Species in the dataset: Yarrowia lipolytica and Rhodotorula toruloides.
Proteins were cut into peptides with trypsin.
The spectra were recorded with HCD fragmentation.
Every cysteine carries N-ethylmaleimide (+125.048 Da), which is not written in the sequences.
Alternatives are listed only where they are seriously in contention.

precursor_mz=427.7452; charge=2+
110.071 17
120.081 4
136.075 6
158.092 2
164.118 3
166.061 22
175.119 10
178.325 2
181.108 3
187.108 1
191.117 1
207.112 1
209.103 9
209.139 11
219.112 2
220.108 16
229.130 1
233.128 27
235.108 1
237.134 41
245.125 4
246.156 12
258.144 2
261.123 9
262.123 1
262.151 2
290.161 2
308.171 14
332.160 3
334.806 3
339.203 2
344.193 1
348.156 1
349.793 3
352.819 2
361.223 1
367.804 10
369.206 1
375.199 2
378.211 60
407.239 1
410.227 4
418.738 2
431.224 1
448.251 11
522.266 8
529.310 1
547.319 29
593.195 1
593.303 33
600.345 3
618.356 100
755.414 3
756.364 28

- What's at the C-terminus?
  R (arginine).

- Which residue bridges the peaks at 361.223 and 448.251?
  With a residue mass of 87.032, serine (S) matches the gap of 87.028.

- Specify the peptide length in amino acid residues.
  A total of 8 residues.

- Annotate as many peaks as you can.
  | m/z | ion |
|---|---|
| 110.07 | imm(H) |
| 158.09 | y1-NH3 |
| 175.12 | y1 |
| 181.11 | internal HA-CO |
| 187.11 | internal VS |
| 209.10 | internal HA |
| 209.14 | a2 |
| 237.13 | b2 |
| 245.13 | y2-NH3 |
| 258.14 | internal AVS |
| 262.15 | y2 |
| 290.16 | b3-H2O |
| 308.17 | b3 |
| 344.19 | y3-NH3 |
| 361.22 | y3 |
| 369.21 | y7-H2O^2+ |
| 378.21 | y7^2+ |
| 407.24 | b4 |
| 418.74 | prec-H2O^2+ |
| 431.22 | y4-NH3 |
| 448.25 | y4 |
| 529.31 | y5-H2O |
| 547.32 | y5 |
| 600.35 | y6-H2O |
| 618.36 | y6 |
| 755.41 | y7 |

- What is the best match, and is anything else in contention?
  1. VHAVSVSR - 99%

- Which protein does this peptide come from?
  RHTO0S01e03708g1_1 (RHTO0S_01e03708g, A0A061ALL8, Rhodotorula toruloides), residues 416 to 423; it is shared, with other genes numbering 1.

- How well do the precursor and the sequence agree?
  From the calculated m/z, 427.7458, an error of -1.3 ppm follows.

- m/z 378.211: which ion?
  Identity of m/z 378.211: y7^2+ - the last 7 residues (HAVSVSR), charge 2+.